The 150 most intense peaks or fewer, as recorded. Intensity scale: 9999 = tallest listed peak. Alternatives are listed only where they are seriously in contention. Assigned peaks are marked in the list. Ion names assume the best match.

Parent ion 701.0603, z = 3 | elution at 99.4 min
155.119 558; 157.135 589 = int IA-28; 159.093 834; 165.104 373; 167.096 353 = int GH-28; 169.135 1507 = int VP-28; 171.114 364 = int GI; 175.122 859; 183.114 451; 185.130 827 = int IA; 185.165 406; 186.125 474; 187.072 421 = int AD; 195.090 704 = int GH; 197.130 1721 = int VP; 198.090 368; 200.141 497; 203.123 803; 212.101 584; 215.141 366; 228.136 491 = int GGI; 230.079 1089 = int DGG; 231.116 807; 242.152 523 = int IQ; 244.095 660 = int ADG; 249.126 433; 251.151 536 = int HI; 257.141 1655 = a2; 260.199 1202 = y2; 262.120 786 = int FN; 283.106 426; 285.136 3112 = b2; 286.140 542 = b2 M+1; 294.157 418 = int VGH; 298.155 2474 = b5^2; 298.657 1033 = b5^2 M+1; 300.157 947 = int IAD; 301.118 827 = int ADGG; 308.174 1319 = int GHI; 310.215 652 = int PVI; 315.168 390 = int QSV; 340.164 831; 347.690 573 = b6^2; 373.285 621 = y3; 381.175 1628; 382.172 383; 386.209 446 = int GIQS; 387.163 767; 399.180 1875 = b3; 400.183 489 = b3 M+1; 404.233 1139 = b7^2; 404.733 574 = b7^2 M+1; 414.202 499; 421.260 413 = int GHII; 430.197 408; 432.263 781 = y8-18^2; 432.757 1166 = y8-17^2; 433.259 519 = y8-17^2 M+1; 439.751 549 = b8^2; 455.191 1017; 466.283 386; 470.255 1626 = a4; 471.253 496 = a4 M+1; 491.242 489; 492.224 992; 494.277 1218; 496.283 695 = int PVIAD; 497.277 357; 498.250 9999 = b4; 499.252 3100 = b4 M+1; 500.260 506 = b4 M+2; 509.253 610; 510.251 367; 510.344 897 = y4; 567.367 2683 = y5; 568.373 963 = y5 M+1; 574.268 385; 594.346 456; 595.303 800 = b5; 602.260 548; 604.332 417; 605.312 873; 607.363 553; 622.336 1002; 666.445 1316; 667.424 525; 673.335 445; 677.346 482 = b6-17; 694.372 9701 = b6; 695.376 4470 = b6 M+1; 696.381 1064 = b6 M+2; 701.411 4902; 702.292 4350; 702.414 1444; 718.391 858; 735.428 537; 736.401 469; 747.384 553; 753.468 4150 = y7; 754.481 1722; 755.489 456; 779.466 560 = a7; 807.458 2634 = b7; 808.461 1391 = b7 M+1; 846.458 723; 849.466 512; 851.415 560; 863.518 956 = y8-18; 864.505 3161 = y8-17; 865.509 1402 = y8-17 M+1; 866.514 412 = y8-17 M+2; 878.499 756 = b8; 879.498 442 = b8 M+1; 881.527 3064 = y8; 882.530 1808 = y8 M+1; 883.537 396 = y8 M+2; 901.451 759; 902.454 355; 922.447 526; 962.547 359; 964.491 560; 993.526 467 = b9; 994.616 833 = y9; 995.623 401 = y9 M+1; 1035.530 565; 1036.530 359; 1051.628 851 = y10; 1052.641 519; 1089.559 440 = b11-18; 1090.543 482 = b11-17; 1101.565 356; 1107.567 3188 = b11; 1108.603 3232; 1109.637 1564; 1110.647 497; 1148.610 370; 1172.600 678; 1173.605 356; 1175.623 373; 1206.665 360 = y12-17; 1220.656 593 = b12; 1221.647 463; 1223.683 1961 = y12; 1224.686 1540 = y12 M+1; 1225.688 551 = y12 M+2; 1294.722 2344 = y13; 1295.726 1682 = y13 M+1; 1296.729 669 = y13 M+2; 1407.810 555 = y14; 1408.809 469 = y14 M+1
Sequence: HFNVPVIADGGIQSVGHIIK - 99%
Modified residues: none | Formula: C96H153N27O26 | Theoretical neutral mass: 2100.1480 Da | Precursor mass error: +5.3 ppm | Share of listed intensity explained: 67% | Protein: Inosine-5'-monophosphate dehydrogenase (A0A8R1WKZ1) | Protein positions: 350-369 | Organism: Bombyx mori | Observed mass: 2100.159 Da

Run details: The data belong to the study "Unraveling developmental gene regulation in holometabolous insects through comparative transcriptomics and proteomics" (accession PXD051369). The sample analysed here came from Bombyx mori. Conditions of this sample: material: whole animal; time: egg, freshly laid (white); stage: egg. Enzymatic digestion was performed using trypsin. Setup: Orbitrap Exploris 480, HCD.